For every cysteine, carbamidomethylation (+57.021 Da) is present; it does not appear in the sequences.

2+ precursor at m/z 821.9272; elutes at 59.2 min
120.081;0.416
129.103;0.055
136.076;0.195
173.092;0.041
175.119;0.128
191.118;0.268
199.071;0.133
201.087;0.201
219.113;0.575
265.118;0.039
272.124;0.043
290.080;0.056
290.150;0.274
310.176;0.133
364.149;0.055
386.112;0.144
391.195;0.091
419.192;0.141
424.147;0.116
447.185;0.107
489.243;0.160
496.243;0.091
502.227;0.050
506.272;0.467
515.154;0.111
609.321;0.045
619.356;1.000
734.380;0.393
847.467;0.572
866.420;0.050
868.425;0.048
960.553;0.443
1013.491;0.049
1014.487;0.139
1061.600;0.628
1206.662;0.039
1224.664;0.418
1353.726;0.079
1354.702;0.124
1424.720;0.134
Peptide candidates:
* FAAEYTIIDLPSFR, probability 99%
Mods: none
Monoisotopic mass: 1641.8403 Da
Precursor error: -0.3 ppm
Bonds covered: 10 of 13
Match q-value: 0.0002
Neutral mass: 1641.840 Da
Order not shown by the fragments: F1-A2, P11-F13
Marked peaks: immonium F = 120.081, immonium Y = 136.076, AE-CO internal = 173.092, y1 = 175.119, a2 = 191.118, AE internal = 201.087, b2 = 219.113, YT internal = 265.118, AAE internal = 272.124, b3 = 290.150, AEY internal = 364.149, a4 = 391.195, b4 = 419.192, y4-NH3 = 489.243, y4 = 506.272, y5 = 619.356, y6 = 734.380, y7 = 847.467, y8 = 960.553, y9 = 1061.600, y10-H2O = 1206.662, y10 = 1224.664

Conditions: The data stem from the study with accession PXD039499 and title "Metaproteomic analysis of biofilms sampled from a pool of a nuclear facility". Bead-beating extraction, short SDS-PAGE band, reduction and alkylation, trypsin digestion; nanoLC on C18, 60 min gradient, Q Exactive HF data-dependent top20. Experimental condition: organism: biofilm bacterial community (Sphingomonas, Caulobacter, Acidovorax); material: biofilm scraped from pool wall; setting: storage pool for radioactive materials in a nuclear facility. Digestion of the proteins employed trypsin. Instrument = Q Exactive HF.